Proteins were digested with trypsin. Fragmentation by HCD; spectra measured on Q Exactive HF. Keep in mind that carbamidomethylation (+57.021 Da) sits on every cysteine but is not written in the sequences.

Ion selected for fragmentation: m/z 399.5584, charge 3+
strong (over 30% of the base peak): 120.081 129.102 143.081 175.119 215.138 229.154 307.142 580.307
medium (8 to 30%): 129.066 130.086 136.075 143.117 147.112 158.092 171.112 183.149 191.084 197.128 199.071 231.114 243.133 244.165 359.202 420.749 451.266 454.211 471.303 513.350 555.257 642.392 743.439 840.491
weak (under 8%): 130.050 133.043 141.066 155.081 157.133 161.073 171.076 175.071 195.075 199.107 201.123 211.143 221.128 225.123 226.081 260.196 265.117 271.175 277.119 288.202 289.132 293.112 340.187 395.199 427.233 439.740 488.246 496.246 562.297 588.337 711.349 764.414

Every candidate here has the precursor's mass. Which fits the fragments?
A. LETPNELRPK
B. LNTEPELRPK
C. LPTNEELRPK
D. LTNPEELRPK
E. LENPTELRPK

Final answer: E, LENPTELRPK.

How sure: 99%
Annotated peaks: y1-H2O 129.102 | y1-NH3 130.086 | y1 147.112 | a2 215.138 | b2-H2O 225.123 | b2 243.133 | y2 244.165 | y7++ 420.749 | y4 513.350 | y5 642.392 | y6 743.439 | y7 840.491